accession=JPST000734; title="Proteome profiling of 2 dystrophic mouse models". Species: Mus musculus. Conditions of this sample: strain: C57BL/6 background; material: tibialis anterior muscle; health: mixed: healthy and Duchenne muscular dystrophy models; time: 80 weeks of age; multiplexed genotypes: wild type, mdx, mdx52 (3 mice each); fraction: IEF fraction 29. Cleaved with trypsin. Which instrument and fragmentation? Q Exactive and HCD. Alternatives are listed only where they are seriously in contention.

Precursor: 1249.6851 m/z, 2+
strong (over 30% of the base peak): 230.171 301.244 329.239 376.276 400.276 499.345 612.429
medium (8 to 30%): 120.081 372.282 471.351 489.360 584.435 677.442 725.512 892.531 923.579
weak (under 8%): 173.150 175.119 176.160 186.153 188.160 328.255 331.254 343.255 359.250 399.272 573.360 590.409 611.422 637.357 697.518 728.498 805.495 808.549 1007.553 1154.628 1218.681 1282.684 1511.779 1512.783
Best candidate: (tmt)-VAVLLM(ox)DTQGAFDSQSTIK(tmt)
Est. probability: 0.99
Intensity explained: 94% | Cleavages seen: 15 of 18 | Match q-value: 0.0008 | From protein: Atlastin-2 (Atl2, Q6PA06) | Species: Mus musculus | Measured neutral mass: 2497.356 Da | Residues the ladder does not order: M6-D7, T8-Q9, G10-A11
Ions assigned:
120.081 → imm(F)
230.171 → whole tag
301.244 → a1
329.239 → b1
359.250 → y1-NH3
372.282 → a2
376.276 → y1
400.276 → b2
471.351 → a3
489.360 → y2
499.345 → b3
584.435 → a4
590.409 → y3
612.429 → b4
677.442 → y4
697.518 → a5
725.512 → b5
805.495 → y5
808.549 → b6-CH4SO
892.531 → y6
923.579 → b7-CH4SO
1007.553 → y7
1154.628 → y8
1282.684 → y10
1511.779 → y12
1512.783 → y12 13C